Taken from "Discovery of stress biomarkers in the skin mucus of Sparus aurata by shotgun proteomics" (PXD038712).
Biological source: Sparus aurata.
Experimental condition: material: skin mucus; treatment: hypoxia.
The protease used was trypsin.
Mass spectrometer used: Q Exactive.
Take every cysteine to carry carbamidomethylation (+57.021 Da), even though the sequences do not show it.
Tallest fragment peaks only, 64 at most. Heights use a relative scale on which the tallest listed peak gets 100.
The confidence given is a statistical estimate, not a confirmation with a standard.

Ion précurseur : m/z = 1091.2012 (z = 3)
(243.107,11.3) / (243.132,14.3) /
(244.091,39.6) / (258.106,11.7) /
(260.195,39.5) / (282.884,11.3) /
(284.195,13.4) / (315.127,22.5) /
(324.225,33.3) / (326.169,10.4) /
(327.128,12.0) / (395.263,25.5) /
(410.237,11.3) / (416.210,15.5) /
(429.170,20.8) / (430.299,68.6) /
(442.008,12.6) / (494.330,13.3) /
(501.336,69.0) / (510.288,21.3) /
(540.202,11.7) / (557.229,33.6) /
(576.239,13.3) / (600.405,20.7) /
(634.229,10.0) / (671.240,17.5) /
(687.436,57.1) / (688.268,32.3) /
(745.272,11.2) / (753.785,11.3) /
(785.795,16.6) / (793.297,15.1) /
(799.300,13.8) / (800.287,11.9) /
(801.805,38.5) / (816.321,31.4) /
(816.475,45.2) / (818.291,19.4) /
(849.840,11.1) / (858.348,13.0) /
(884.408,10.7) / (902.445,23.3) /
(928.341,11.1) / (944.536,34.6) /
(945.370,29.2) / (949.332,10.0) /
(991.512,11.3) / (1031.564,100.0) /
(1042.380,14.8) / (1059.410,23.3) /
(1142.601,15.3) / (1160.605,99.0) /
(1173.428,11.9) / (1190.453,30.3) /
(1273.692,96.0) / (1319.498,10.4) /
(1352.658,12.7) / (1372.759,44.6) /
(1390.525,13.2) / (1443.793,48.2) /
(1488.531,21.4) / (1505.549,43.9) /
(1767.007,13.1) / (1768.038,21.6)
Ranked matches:
1. DQANQMQENMEADPLLAVLESQESVAGLLK	99%
Chemical formula: C137H227N37O51S2
Monoisotopic mass: 3270.5748 Da
Explained intensity: 79%
Backbone bonds with an ion: 24 of 29
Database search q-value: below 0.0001
Source protein: Protein phosphatase 6, regulatory subunit 2a (PPP6R2, A0A671Y9Z8)
Protein's organism: Sparus aurata
Observed mass: 3270.582 Da
Assigned peaks: 243.107 -> int. NQ; 243.132 -> int. LE; 244.091 -> b2; 258.106 -> int. QE; 260.195 -> y2; 284.195 -> int. LAV; 315.127 -> b3; 324.225 -> int. PLL; 326.169 -> int. DPL; 395.263 -> int. PLLA; 429.170 -> b4; 430.299 -> y4; 494.330 -> int. PLLAV; 501.336 -> y5; 540.202 -> b5-NH3; 557.229 -> b5; 600.405 -> y6; 671.240 -> b6-NH3; 687.436 -> y7; 688.268 -> b6; 799.300 -> b7-NH3; 816.321 -> b7; 816.475 -> y8; 928.341 -> b8-NH3; 944.536 -> y9; 945.370 -> b8; 1031.564 -> y10; 1042.380 -> b9-NH3; 1059.410 -> b9; 1142.601 -> y11-H2O; 1160.605 -> y11; 1173.428 -> b10-NH3; 1190.453 -> b10; 1273.692 -> y12; 1319.498 -> b11; 1372.759 -> y13; 1390.525 -> b12; 1443.793 -> y14; 1488.531 -> b13-NH3; 1505.549 -> b13; 1767.007 -> y17